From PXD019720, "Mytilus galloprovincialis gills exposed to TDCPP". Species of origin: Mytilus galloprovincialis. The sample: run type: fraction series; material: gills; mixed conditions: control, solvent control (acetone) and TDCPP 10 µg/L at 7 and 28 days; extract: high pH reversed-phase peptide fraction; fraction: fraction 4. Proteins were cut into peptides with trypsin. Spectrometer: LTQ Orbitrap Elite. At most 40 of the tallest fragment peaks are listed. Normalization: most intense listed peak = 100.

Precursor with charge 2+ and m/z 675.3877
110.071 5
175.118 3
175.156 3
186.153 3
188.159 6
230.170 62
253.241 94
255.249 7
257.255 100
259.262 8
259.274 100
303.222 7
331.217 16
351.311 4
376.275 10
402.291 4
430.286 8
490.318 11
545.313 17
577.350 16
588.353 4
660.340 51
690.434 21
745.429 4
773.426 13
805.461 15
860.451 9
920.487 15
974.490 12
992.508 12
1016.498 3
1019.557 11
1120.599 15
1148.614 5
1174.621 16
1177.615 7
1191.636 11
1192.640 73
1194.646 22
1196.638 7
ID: (+229.16)-TVDDLSNK(+229.16)
Estimated confidence: very strong, 99%
Also possible: none in contention
Calculated monoisotopic mass: 1348.7604 Da; Precursor error: +0.3 ppm; Share of listed intensity explained: 37%; Bond coverage: 7 of 7; Source protein: Uncharacterized protein (MGAL_10B077567, A0A8B6HIW0); Observed mass: 1348.761 Da
Fragment ions: 230.17 is cleaved tag; 660.34 is b4; 690.43 is y4; 545.31 is b3; 331.22 is b1; 577.35 is y3; 920.49 is y6; 805.46 is y5; 773.43 is b5; 974.49 is b7; 1019.56 is y7; 490.32 is y2; 376.28 is y1; 860.45 is b6; 430.29 is b2; 303.22 is a1; 402.29 is a2; 745.43 is a5